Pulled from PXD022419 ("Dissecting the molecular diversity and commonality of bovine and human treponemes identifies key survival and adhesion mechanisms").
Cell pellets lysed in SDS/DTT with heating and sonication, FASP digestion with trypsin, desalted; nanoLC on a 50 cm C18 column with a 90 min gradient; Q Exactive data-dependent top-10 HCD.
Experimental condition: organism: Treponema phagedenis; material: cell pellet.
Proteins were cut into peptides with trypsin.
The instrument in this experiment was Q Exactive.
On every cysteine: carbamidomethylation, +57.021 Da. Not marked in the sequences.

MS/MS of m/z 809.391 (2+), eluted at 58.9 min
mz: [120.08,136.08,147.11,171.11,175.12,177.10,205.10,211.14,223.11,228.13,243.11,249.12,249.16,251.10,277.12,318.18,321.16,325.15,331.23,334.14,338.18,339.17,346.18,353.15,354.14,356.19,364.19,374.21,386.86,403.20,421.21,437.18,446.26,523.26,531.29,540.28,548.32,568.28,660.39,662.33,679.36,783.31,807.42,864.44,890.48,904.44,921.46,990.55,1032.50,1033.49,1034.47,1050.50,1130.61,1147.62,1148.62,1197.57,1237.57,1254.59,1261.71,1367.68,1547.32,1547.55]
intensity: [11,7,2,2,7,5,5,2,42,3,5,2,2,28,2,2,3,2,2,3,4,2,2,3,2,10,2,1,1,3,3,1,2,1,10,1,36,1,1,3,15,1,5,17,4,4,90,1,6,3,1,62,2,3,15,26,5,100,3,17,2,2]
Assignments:
120.08  Imm-F
136.08  Imm-Y
171.11  int. IG
175.12  y1
177.10  int. GF-CO
205.10  int. GF
211.14  int. PL
223.11  a2
243.11  int. GGQ
249.12  int. FE-CO
251.10  b2
277.12  int. FE
318.18  int. IGF
321.16  y2-NH3
334.14  int. GFE
338.18  y2
346.18  b3-H2O
364.19  b3
374.21  int. PLY
403.20  b4-H2O
421.21  b4
531.29  y4-NH3
540.28  a5
548.32  y4
568.28  b5
662.33  y5-NH3
679.36  y5
807.42  y6
864.44  y7
904.44  y8-NH3
921.46  y8
1032.50  y9-H2O
1033.49  y9-NH3
1050.50  y9
1197.57  y10
1237.57  y11-NH3
1254.59  y11
1367.68  y12
Candidate: SYIGFEGGQMPLYR
Probability: 99%
PTMs: none | Backbone bonds with an ion: 11 of 13 | Measured neutral mass: 1616.767 Da | Order not fixed by the main ion series: S1-Y2, P11-L12
Probably mixed in: LNQIGTVTETIDAIK (2+, m/z 808.45): y1 147.11, b2 228.13, y3 331.23, b3 356.19, y4 446.26, y6 660.39, y8 890.48, y11 1147.62